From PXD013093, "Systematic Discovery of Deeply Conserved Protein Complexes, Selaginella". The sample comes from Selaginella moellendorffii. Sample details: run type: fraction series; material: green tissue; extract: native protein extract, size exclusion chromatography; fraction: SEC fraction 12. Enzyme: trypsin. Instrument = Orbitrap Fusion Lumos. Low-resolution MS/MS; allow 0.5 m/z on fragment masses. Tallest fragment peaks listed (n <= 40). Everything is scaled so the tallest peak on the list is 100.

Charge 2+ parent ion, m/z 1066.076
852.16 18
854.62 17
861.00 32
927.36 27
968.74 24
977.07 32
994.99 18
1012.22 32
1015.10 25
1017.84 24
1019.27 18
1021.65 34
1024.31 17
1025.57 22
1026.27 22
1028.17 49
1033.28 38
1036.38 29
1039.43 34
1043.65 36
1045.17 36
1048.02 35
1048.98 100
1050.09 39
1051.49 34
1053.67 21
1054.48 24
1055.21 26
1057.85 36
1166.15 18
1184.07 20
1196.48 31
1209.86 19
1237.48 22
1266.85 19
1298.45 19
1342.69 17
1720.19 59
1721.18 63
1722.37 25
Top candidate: QALVPLGSVGELLATYDTQR
Reliability: 65%
Lower-ranked matches: IWSNAHRTNYVSISLGKGK (confidence 5%); none of these (confidence 30%)
More than one peptide fits the precursor and some of the fragments.
Precursor neutral mass: 2130.137 Da
Annotated peaks (top candidate): 1721.18: y16+i, 1720.19: y16, 1051.49: b11, 1209.86: y10, 1266.85: y11, 854.62: y7